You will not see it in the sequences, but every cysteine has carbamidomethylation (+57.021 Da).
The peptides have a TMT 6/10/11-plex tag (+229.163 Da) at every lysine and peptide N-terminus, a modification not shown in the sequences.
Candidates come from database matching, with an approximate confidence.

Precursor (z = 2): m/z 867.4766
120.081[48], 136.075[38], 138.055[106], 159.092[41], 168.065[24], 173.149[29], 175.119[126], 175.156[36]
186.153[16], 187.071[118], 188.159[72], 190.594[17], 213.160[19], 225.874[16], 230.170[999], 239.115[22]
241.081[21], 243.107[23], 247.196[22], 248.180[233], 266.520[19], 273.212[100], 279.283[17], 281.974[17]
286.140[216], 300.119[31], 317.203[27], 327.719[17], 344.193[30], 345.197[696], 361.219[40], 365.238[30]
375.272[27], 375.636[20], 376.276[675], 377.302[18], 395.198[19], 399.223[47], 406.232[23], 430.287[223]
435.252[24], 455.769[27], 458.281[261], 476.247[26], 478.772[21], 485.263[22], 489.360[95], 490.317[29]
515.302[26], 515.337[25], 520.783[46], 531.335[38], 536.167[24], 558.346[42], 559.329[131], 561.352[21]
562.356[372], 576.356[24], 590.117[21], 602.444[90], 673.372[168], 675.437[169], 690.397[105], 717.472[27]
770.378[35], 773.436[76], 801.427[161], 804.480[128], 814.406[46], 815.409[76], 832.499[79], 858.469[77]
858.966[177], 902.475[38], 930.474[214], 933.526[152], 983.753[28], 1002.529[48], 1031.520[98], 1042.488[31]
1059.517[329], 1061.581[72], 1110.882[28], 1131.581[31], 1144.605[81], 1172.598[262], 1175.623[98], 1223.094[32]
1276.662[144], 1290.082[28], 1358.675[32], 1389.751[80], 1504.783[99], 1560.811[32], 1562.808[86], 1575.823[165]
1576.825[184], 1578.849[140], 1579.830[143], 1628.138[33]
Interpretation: DITNQEELWK (low) or DITNQEEIWK (low)
Leucine and isoleucine cannot be told apart here.
Observed mass: 1732.939 Da
Assignments, taking the likeliest candidate: imm(W) (159.092) | intact tag (230.170) | NQ internal (243.107) | a1 (317.203) | b1 (345.197) | y1 (376.276) | a2 (430.287) | b2 (458.281) | a3 (531.335) | b3 (559.329) | y2 (562.356) | b4 (673.372) | y3 (675.437) | a5 (773.436) | b5 (801.427) | y4 (804.480) | precursor-H2O²⁺ (858.469) | precursor-NH3²⁺ (858.966) | a6 (902.475) | b6 (930.474) | y5 (933.526) | a7 (1031.520) | b7-NH3 (1042.488) | b7 (1059.517) | y6 (1061.581) | a8 (1144.605) | b8 (1172.598) | y7 (1175.623) | y8 (1276.662) | b9 (1358.675) | y9 (1389.751)

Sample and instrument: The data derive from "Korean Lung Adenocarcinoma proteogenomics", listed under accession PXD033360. The sample was obtained from Homo sapiens. Sample details: material: lung tissue; clinical group: never-smoker lung adenocarcinoma without EGFR or ALK alteration; extract: tryptic peptides, high-pH reversed-phase fraction, global proteome; fraction: 7. Proteolytic enzyme: trypsin. For these measurements the instrument was Q Exactive and fragmentation was done by HCD.